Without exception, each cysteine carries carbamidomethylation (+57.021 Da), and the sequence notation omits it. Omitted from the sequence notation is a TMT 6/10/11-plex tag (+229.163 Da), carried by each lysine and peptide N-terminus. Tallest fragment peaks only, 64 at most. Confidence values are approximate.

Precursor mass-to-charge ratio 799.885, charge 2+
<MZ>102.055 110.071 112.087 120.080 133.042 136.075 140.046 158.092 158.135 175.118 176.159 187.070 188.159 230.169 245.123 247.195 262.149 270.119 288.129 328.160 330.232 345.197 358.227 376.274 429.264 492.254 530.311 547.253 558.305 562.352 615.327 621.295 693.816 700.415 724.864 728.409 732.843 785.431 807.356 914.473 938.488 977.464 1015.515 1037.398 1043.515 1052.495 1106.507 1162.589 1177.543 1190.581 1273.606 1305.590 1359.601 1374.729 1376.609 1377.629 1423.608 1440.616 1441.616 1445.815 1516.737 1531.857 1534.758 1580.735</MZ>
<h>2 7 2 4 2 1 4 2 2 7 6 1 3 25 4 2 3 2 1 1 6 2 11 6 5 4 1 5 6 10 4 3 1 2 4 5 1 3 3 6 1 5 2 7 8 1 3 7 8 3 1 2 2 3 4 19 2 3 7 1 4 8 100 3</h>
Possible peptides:
1. QAEGLGEEFM[Oxidation]SR [0.99]
Modified residues: oxidation on M10
Intensity explained: 38%
Bonds covered: 11 of 11
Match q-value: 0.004
Neutral mass: 1597.755 Da
Order taken from the database: none
Fragment annotation:
- 175.118: y1
- 262.149: y2
- 358.227: b1
- 429.264: b2
- 558.305: b3
- 615.327: b4
- 728.409: b5
- 785.431: b6
- 914.473: b7
- 1043.515: b8
- 1190.581: b9
- 158.092: y1-17
- 245.123: y2-17
- 492.254: y4-64
- 621.295: y5-64
- 807.356: y7-64
- 977.464: y9-64
- 1106.507: y10-64
- 1177.543: y11-64
- 330.232: a1
- 530.311: a3
- 700.415: a5
- 1015.515: a8
- 1162.589: a9
- 102.055: immonium E
- 112.087: immonium R-17
- 120.080: immonium F
- 230.169: tag ion

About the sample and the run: The sample under study is from Nematostella vectensis. Sample details: material: decellularized mesoglea (extracellular matrix). The digesting enzyme was trypsin. Instrument | Q Exactive.